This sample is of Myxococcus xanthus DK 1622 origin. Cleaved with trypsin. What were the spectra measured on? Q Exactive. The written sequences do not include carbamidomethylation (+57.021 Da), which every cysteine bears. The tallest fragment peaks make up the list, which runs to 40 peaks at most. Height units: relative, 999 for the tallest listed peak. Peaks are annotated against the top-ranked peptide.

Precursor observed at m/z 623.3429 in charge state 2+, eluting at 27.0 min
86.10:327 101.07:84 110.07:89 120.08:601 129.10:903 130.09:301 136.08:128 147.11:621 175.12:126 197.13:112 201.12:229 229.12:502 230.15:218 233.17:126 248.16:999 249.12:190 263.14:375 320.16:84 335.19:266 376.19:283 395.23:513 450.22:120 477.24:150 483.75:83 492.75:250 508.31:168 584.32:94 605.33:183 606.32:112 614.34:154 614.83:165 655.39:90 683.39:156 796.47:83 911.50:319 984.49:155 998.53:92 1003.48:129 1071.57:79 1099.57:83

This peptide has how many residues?
A total of 11 residues.

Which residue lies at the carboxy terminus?
Lysine, K.

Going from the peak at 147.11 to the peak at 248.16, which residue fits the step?
The difference is 101.05, which corresponds to threonine (T), residue mass 101.05.

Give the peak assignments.
| m/z | ion |
|---|---|
| 147.11 | y1 +K |
| 248.16 | y2 +T |
| 335.19 | y3 +S |
| 450.22 | y4 +D |
| 584.32 | b5 |
| 683.39 | b6 +V |
| 796.47 | b7 +L |
| 911.50 | b8 +D |
| 998.53 | b9 +S |
| 1099.57 | b10 +T |
| 129.10 | y1-H2O |
| 130.09 | y1-NH3 |
| 230.15 | y2-H2O |
| 1071.57 | y10-H2O |
| 655.39 | a6 |
| 614.34 | p-H2O^2+ |
| 614.83 | p-NH3^2+ |
| 201.12 | int. LD-CO |
| 229.12 | int. LD |
| 86.10 | immonium L/I |

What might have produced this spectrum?
#1 RLAENVLDSTK [very high]

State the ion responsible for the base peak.
mz=248.16; ion=y2; description=the last 2 residues (TK), charge 1+

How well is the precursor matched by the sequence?
We calculate m/z 623.3435, so the error is -1.0 ppm.